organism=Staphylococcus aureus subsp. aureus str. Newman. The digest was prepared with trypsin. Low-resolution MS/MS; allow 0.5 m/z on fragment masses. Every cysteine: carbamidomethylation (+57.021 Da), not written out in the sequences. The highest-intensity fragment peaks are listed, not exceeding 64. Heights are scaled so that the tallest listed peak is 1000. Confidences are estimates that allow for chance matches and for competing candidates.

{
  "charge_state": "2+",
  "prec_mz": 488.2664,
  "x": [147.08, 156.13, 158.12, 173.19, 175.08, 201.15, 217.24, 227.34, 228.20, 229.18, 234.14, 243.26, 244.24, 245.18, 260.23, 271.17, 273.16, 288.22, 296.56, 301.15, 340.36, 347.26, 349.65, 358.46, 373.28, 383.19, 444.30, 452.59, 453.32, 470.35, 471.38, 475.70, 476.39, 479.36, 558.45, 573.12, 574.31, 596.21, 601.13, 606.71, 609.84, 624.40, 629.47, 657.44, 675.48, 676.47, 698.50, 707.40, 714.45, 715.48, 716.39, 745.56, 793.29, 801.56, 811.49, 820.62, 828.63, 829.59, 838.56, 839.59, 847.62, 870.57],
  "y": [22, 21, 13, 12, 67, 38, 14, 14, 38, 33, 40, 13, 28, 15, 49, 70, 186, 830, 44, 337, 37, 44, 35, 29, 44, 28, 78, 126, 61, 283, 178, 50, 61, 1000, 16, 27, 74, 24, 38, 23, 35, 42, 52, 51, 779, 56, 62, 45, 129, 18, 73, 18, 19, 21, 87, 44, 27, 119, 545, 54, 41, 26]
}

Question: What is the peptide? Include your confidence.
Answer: HYTVQSLK (confidence 99%)

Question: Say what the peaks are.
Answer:
m/z 147.08: y1
m/z 260.23: y2
m/z 273.16: a2
m/z 301.15: b2
m/z 347.26: y3
m/z 479.36: parent-H2O(2+)
m/z 574.31: y5
m/z 629.47: b5
m/z 657.44: y6-H2O
m/z 675.48: y6
m/z 676.47: y6 13C
m/z 698.50: b6-H2O
m/z 716.39: b6
m/z 811.49: b7-H2O
m/z 820.62: y7-H2O
m/z 829.59: b7
m/z 838.56: y7
m/z 839.59: y7 13C

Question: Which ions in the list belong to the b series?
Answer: b2, b5, b6 and b7.

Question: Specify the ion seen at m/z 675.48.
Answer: The identity of the m/z 675.48 peak is y6: the last 6 residues (TVQSLK), charge 1+.